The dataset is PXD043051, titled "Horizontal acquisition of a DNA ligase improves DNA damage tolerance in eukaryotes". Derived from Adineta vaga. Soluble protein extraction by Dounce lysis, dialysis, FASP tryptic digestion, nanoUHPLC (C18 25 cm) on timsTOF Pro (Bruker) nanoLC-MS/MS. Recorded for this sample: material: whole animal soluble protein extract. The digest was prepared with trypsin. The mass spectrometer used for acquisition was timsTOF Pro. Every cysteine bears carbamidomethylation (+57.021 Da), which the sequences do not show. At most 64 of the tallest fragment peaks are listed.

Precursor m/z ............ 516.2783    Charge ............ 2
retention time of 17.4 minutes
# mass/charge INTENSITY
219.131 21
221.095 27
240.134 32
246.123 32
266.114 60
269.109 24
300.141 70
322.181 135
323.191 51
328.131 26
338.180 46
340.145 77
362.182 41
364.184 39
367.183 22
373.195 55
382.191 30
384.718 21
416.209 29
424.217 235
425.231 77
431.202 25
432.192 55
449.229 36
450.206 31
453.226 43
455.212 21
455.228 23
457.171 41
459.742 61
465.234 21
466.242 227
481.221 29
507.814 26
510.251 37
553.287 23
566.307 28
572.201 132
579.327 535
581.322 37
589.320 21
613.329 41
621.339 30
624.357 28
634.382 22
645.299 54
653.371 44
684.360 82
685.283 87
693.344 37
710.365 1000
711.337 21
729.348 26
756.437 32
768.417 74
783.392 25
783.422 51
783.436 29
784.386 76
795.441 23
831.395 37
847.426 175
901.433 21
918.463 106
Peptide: LAHMIQYR, near certain, 99%
PTMs: none
Calculated monoisotopic mass: 1030.5382 Da
Precursor error: +3.7 ppm
Cleavages seen: 6 of 7
Measured neutral mass: 1030.542 Da
Residues the ladder does not order: Y7-R8
Fragment matches: {"y2": 338.180, "y3": 466.242, "y4": 579.327, "y5": 710.365, "y6": 847.426, "y6(2+)": 424.217, "y7": 918.463, "y7(2+)": 459.742, "b4": 453.226, "b5": 566.307, "y5-NH3": 693.344, "y7-NH3": 901.433, "a4": 425.231, "HM internal": 269.109, "AHM internal": 340.145, "HMI internal": 382.191, "HMIQ internal": 510.251}